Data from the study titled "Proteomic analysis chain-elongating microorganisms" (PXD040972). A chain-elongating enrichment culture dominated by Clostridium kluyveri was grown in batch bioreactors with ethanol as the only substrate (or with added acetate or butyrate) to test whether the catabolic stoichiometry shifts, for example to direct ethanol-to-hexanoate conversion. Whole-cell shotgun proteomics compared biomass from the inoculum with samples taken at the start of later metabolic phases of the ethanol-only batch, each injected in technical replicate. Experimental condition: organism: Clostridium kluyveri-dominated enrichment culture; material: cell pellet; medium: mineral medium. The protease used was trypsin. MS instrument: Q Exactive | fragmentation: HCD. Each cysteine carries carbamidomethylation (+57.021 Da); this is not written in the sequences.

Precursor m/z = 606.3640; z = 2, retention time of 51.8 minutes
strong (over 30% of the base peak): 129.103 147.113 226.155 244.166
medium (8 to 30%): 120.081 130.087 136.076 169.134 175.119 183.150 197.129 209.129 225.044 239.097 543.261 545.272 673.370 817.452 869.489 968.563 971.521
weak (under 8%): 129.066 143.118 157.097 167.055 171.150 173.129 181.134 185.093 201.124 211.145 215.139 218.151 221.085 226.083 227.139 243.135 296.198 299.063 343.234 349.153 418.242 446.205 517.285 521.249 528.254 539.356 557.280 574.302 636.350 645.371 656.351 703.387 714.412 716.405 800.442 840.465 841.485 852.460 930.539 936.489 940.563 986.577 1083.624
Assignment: KPSFNVPVVPK 90%
PTMs: none | Monoisotopic mass: 1210.7074 Da | Mass error: +5.0 ppm | Share of listed intensity explained: 66% | Cleavages seen: 7 of 10 | Order not shown by the fragments: S3-N5, P7-V8
Annotated peaks:
244.166: y2+
129.103: y1-H2O+
226.155: b2+
147.113: y1+
673.370: b6+
968.563: b9+
869.489: b8+
130.087: y1-NH3+
197.129: internal VP
545.272: internal PSFNV
120.081: Imm-F
169.134: internal VP-CO
209.129: b2-NH3+
296.198: internal VPV
539.356: y5+
446.205: internal PSFN
343.234: y3+
1083.624: y10+
940.563: a9+
986.577: y9+
185.093: internal PS
227.139: y2-NH3+
645.371: a6+
574.302: b5+
349.153: internal SFN
157.097: internal PS-CO
852.460: b8-NH3+